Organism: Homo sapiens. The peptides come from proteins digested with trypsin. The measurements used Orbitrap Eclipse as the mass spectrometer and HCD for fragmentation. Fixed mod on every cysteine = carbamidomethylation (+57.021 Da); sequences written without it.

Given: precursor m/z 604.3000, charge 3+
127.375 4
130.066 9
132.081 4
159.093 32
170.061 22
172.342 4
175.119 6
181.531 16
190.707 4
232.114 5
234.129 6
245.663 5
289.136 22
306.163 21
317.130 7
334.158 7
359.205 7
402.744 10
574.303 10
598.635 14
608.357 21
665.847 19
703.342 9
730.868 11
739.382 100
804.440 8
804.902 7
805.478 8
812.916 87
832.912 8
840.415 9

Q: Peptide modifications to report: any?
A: Negative.

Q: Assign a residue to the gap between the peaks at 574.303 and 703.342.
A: It works out to 129.039, which fits glutamate (E) (residue mass 129.043).

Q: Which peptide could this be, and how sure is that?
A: WFFTREQLENTPSR (99%)

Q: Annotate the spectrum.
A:
- 159.093: imm. W
- 175.119: y1
- 306.163: a2
- 334.158: b2
- 359.205: y3
- 574.303: y5
- 598.635: prec-NH3^3
- 665.847: y11^2
- 703.342: y6
- 730.868: y12-NH3^2
- 739.382: y12^2
- 812.916: y13^2